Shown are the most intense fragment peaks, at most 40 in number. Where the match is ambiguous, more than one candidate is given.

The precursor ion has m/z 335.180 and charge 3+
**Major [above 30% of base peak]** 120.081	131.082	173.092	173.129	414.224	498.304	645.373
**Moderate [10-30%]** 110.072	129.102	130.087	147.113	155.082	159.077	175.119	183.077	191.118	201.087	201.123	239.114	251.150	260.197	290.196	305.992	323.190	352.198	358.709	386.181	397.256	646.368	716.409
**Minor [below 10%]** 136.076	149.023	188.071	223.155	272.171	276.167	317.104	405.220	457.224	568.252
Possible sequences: {"SAQ[Deamidated]AFTHLK": "probable", "SAQAFTHLK with an M+1 precursor": "outside chance"}
The 1 Da shift has two readings: isotope or deamidation.
Mods: deamidation on Q3; Molecular formula: C45H70N12O14; Monoisotopic mass: 1002.5134 Da; Cleavages seen: 7 of 8; From protein: Nuclear RNA export factor 1 (NXF1, Q9UBU9); Position in protein: 599-607; Measured neutral mass: 1002.518 Da; Order taken from the database: S1-A2
Identified fragments, taking the likeliest candidate:
110.072: imm H
120.081: imm F
129.102: y1-18
130.087: y1-17
131.082: a2
147.113: y1
159.077: b2
173.092: internal-AQ[Deamidated]-28
201.087: internal-AQ[Deamidated]
223.155: internal-HL-28
239.114: internal-TH
251.150: internal-HL
260.197: y2
323.190: y5^2
352.198: internal-THL
358.709: y6^2
386.181: internal-FTH
397.256: y3
414.224: y7-18^2
498.304: y4
645.373: y5
716.409: y6

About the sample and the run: organism=Homo sapiens. Cleaved with trypsin. For these spectra the fragmentation method was HCD.